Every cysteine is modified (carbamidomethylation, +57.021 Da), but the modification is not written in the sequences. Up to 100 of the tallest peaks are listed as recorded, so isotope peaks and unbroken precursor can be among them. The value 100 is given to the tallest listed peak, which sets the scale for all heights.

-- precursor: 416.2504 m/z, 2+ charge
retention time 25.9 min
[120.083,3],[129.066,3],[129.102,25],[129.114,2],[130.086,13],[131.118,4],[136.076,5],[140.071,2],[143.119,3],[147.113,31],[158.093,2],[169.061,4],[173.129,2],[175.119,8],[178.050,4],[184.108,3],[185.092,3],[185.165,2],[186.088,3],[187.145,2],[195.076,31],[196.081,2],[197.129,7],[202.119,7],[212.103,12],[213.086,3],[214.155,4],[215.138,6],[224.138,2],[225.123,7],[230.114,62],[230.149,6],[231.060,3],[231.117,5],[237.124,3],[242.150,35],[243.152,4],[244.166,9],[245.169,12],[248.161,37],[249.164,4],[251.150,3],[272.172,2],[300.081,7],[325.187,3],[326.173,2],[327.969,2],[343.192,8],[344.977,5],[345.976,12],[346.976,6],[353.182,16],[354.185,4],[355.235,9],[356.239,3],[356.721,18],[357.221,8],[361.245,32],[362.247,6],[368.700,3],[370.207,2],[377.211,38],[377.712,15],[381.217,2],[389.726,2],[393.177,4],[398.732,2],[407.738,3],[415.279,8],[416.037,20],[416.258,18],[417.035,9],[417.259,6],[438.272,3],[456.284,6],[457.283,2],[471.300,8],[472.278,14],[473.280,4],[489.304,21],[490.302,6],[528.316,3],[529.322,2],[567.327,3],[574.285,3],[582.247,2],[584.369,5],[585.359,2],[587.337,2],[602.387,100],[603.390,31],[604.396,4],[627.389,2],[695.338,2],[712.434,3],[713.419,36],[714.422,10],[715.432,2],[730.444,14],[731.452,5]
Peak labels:
147.113: y1 +K
248.161: y2 +T
361.245: y3 +L
489.304: y4 +Q
602.387: y5 +L
730.444: y6 +Q
230.114: b2 +TQ
129.102: y1-H2O
130.086: y1-NH3
230.149: y2-H2O
472.278: y4-NH3
585.359: y5-NH3
712.434: y6-H2O
713.419: y6-NH3
356.721: y6-H2O++
212.103: b2-H2O
213.086: b2-NH3
325.187: b3-H2O
326.173: b3-NH3
202.119: a2
407.738: p-NH3++
187.145: int. LT-CO
197.129: int. LT-H2O
214.155: int. QL-CO
215.138: int. LT
242.150: int. QL
355.235: int. LQL
370.207: int. QLQ
456.284: int. LQLT
231.117: b2 M+1
243.152: int. QL M+1
249.164: y2 M+1
356.239: int. LQL M+1
357.221: y6-H2O++ M+1
362.247: y3 M+1
457.283: int. LQLT M+1
473.280: y4-NH3 M+1
603.390: y5 M+1
604.396: y5 M+2
714.422: y6-NH3 M+1
731.452: y6 M+1
Match: TQLQLTK [firm]
Mods: none
Mass error: +0.1 ppm
Bond coverage: 6 of 6
Protein match: C1q domain-containing protein (LOC127369262, A0A8C4H1B5)
Organism: Dicentrarchus labrax
Measured neutral mass: 830.486 Da

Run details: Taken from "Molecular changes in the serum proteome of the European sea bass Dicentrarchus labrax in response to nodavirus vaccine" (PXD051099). Source species: Dicentrarchus labrax. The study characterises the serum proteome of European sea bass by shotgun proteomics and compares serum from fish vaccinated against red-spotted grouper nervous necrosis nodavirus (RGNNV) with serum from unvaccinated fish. Serum proteins run briefly into SDS-PAGE, excised as a single band, trypsin digested; peptides separated by reverse-phase nanoLC (Vanquish Neo) and analysed label-free on an Orbitrap Exploris 480. Recorded for this sample: material: blood serum. Cleavage enzyme: trypsin. Instrument: Orbitrap Exploris 480.